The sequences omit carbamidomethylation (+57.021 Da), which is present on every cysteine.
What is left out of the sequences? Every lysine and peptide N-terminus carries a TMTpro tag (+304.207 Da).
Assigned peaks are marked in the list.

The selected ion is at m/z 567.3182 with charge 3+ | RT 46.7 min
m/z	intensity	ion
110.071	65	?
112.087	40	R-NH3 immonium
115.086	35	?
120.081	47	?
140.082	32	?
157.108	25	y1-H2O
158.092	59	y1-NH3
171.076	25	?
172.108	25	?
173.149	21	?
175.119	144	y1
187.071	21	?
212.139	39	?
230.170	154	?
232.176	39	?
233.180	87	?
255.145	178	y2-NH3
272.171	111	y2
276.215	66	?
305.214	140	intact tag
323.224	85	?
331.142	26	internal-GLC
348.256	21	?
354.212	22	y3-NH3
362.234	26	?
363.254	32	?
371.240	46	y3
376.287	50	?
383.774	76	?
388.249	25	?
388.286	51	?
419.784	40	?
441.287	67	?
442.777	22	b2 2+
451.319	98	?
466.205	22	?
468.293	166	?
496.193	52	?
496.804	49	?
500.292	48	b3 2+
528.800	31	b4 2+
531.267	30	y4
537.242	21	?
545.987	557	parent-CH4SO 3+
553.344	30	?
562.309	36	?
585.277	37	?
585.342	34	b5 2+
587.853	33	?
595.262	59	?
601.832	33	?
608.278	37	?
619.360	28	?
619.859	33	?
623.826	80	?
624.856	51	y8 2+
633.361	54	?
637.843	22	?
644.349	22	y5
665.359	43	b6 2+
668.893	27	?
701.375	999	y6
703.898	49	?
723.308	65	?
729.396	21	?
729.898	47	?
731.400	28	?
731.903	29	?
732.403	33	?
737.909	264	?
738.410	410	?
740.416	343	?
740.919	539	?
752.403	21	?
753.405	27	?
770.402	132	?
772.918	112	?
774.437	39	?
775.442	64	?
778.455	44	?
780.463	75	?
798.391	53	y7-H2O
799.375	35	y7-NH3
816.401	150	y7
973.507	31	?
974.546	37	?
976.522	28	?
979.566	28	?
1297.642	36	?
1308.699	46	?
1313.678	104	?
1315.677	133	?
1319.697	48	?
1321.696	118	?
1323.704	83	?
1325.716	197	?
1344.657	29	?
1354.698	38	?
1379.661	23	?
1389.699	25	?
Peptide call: M[Oxidation]KDGLCVPR
Estimated confidence: very strong
Other possibilities: n/a
Mods: oxidation on M1; Precursor mass error: -4.6 ppm; Protein match: Apolipoprotein M (APOM, O95445); Location: 90-98; Taxon: Homo sapiens

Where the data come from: Species sampled: Homo sapiens. Protein cleavage by trypsin. Measured on Orbitrap Exploris 480 (HCD).